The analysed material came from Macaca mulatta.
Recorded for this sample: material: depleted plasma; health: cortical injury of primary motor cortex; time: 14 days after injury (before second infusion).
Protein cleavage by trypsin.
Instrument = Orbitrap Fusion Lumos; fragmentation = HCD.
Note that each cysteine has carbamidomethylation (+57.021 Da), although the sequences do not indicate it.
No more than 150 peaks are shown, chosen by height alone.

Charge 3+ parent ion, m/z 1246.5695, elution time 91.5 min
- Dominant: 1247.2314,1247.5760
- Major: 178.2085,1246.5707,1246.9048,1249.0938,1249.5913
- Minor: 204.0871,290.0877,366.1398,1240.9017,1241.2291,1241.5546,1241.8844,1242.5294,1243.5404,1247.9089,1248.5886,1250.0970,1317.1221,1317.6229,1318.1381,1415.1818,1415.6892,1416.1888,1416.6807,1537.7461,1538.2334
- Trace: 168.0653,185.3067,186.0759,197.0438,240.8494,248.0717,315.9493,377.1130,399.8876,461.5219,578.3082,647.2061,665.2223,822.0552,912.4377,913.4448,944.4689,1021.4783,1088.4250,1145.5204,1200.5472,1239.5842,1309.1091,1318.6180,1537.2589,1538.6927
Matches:
- SCESNSPFPVHPGTAECCTTEGLERKLCMAALK - 60%
Ion assignments:
y23 2+ 1317.1221
y25 2+ 1415.1818
y27 2+ 1537.2589
b2 248.0717
b3 377.1130
b6 665.2223
b11 1242.5294
y22-H2O 2+ 1239.5842
b6-H2O 647.2061
b10-NH3 1088.4250
precursor-NH3 3+ 1240.9017
precursor 3+ 1246.5707
internal PFPVH 578.3082
precursor-NH3 3+ 13C 1241.2291
precursor-NH3 3+ 13C2 1241.5546
precursor-NH3 3+ 13C3 1241.8844
b11 13C 1243.5404
precursor 3+ 13C 1246.9048
precursor 3+ 13C2 1247.2314
precursor 3+ 13C3 1247.5760
y23 2+ 13C 1317.6229
y25 2+ 13C 1415.6892
y25 2+ 13C2 1416.1888
y25 2+ 13C3 1416.6807